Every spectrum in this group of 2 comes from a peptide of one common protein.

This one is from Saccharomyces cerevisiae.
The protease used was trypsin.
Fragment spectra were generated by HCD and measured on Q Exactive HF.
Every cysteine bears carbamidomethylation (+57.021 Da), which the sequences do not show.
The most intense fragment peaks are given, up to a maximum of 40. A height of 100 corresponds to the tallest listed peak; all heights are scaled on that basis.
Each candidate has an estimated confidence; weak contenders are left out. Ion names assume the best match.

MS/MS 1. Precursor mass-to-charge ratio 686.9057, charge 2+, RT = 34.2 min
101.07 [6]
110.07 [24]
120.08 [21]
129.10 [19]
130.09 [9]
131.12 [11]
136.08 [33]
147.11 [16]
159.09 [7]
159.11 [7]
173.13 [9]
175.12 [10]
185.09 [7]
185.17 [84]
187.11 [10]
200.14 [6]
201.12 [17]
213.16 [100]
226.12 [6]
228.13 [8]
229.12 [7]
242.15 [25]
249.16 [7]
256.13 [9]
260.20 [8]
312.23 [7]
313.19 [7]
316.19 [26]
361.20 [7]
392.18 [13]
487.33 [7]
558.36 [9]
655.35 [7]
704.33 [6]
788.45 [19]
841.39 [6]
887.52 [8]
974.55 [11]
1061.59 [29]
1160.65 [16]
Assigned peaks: y_1 at 147.11, y_2 at 260.20, y_4 at 487.33, y_5 at 558.36, y_7 at 788.45, y_8 at 887.52, y_9 at 974.55, y_10 at 1061.59, y_11 at 1160.65, b_2 at 213.16, b_3 at 312.23, y_1-H2O at 129.10, y_1-NH3 at 130.09, a_2 at 185.17, int. VS-CO at 159.11, int. VT-CO at 173.13, int. VS at 187.11, int. NI-CO at 200.14, int. VT at 201.12, int. NI at 228.13
Leading candidate: VLVSSVTEANIIK
Assignment confidence: 99%

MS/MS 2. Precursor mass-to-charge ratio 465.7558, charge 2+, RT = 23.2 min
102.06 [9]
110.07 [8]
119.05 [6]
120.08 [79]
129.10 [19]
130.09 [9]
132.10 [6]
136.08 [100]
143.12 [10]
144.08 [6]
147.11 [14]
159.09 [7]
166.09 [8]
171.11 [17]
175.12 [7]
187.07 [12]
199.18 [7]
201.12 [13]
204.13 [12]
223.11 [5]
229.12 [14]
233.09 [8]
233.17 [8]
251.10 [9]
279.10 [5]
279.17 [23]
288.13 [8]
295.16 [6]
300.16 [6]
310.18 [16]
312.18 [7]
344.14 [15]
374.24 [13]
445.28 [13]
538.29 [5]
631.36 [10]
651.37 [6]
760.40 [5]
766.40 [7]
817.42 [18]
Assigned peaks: y_1 at 147.11, y_2 at 204.13, y_4 at 374.24, y_5 at 445.28, y_6 at 631.36, y_7 at 760.40, y_8 at 817.42, b_2 at 171.11, b_3 at 300.16, y_1-H2O at 129.10, y_1-NH3 at 130.09, a_2 at 143.12, imm(E) at 102.06, imm(W) at 159.09
Leading candidate: LGEWAGLGK
Assignment confidence: 99%

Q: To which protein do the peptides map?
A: Small ribosomal subunit protein eS12 (RPS12, P48589).

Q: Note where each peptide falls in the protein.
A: VLVSSVTEANIIK (61-73), LGEWAGLGK (97-105).

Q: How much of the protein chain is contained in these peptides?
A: Covered residues: 22/143 (15%).